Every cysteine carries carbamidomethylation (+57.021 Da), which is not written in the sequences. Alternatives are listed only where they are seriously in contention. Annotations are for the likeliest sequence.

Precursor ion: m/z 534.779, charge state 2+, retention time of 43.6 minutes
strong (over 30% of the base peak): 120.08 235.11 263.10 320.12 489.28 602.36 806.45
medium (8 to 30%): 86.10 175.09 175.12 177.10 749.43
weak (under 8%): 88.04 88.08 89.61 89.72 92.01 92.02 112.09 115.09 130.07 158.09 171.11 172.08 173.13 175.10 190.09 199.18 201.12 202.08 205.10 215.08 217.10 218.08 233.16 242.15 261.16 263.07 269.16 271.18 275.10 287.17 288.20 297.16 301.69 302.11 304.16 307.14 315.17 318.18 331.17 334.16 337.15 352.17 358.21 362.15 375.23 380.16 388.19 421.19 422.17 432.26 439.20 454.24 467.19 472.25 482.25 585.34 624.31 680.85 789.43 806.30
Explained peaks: 175.12 [y1]; 288.20 [y2]; 375.23 [y3]; 432.26 [y4]; 489.28 [y5]; 602.36 [y6]; 301.69 [y6 2+]; 749.43 [y7]; 806.45 [y8]; 263.10 [b2]; 320.12 [b3]; 467.19 [b4]; 158.09 [y1-NH3]; 271.18 [y2-NH3]; 358.21 [y3-NH3]; 472.25 [y5-NH3]; 585.34 [y6-NH3]; 789.43 [y8-NH3]; 302.11 [b3-H2O]; 88.04 [a1]; 235.11 [a2]; 439.20 [a4]; 171.11 [int(LG)]; 173.13 [int(SL-CO)]; 177.10 [int(FG-CO)]; 201.12 [int(SL)]; 202.08 [int(GGS)]; 205.10 [int(FG)]; 233.16 [int(FL-CO)]; 261.16 [int(FL)]; 315.17 [int(LGGS)]; 318.18 [int(GFL)]; 352.17 [int(FGF)]; 86.10 [imm L/I]; 112.09 [imm R-NH3]; 120.08 [imm F]
Ranked matches:
#1 N[Deamidated]FGFLGGSLR - high, 98%
Mods: deamidation on N1
Chemical formula: C49H73N13O14
Precursor neutral mass: 1067.543 Da

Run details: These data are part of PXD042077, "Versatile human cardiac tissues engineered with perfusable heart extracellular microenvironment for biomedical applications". Organism of origin: Sus scrofa domesticus. Sample conditions: material: decellularized heart extracellular matrix hydrogel. The sample was digested using trypsin. Mass spectrometer Q Exactive HF, fragmentation HCD.